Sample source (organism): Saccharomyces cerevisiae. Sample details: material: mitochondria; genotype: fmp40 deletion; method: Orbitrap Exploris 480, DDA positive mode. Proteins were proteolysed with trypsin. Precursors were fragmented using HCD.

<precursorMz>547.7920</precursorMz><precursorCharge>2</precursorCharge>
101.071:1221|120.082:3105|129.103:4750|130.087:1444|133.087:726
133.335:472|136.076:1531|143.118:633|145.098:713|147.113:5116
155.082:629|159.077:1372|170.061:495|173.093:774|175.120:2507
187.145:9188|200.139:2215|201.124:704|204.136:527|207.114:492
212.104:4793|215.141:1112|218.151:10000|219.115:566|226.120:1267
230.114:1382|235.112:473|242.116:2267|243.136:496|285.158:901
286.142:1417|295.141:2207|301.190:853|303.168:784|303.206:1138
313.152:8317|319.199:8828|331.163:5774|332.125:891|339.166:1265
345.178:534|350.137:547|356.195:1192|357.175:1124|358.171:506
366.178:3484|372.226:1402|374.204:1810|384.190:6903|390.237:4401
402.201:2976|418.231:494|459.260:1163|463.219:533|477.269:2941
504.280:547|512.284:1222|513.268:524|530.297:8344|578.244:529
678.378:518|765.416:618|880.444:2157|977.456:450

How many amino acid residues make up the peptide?
10 residues in total.

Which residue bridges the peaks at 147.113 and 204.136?
Taking the difference yields 57.023, in agreement with glycine (G), residue mass 57.021.

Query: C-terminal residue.
Lysine, K.

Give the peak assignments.
147.11 y_1 +K
204.14 y_2 +G
303.21 y_3 +V
418.23 y_4 +D
678.38 y_6 +FL
765.42 y_7 +S
880.44 y_8 +D
215.14 b_2 +TL
129.10 y_1-H2O
130.09 y_1-NH3
374.20 y_7-H2O²⁺
187.15 a_2
120.08 imm(F)

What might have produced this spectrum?
TLDSFLDVGK - 0.99

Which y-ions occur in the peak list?
y1, y2, y3, y4, y6, y7 and y8.

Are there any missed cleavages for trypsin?
No missed cleavages.

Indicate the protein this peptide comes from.
Protein ATP11, mitochondrial (ATP11, P32453), residues 122 to 131.

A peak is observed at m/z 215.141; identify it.
That's b_2 at m/z 215.141, in other words the first 2 residues (TL), charge 1+.